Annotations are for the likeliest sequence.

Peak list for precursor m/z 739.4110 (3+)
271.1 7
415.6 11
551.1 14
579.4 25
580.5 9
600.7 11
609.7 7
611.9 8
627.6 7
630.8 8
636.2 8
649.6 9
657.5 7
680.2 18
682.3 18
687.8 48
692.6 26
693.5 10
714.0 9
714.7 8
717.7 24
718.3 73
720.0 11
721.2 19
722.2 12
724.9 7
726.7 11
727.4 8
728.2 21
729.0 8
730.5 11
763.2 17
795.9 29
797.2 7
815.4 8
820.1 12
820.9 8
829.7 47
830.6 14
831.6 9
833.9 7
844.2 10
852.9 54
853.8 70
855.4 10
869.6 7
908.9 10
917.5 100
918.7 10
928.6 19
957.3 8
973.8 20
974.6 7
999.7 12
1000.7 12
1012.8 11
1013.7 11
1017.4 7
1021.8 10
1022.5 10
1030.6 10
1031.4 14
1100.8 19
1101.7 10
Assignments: 917.5 y15(2+); 852.9 y14(2+); 687.8 y17(3+); 829.7 y6; 692.6 y5; 579.4 y4; 973.8 y16(2+); 928.6 y7; 1100.8 y9; 763.2 b14(2+); 551.1 y9(2+); 830.6 y6 iso1; 999.7 y8; 1012.8 b18-H2O(2+); 600.7 y10(2+) or b11-H2O(2+); 415.6 y6(2+); 1030.6 y17(2+); 693.5 y5 iso1; 1021.8 b18(2+) or y17-H2O(2+); 1101.7 y9 iso1; 580.5 y4 iso1; 714.0 y12(2+); 957.3 b17(2+); 271.1 b3; 609.7 b11(2+); 627.6 b6; 657.5 y11(2+)
Proposed peptide: GVNLKDYLNVTAVHLFKER (0.99)
Modifications: none
Formula: C101H162N28O28
Calculated mass: 2215.2113 Da
Precursor error: -0.1 ppm
Intensity explained: 50%
Bond coverage: 14 of 18
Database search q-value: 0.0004
Precursor neutral mass: 2215.211 Da
Order not fixed by the main ion series: G1-V2, N9-V10, F16-K17, E18-R19

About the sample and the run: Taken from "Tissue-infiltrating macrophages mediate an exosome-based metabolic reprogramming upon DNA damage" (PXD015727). The sample was prepared from Mus musculus. Experimental condition: run type: fraction series; material: bone marrow-derived macrophage conditioned medium; medium: serum-free medium; time: 24 hours culture; extract: SDS-PAGE gel slices, in-gel trypsin digest. Proteolysis was carried out with trypsin. Measurements were performed with LTQ Orbitrap as the instrument. Fragments were measured at unit resolution, so match them within 0.5 m/z.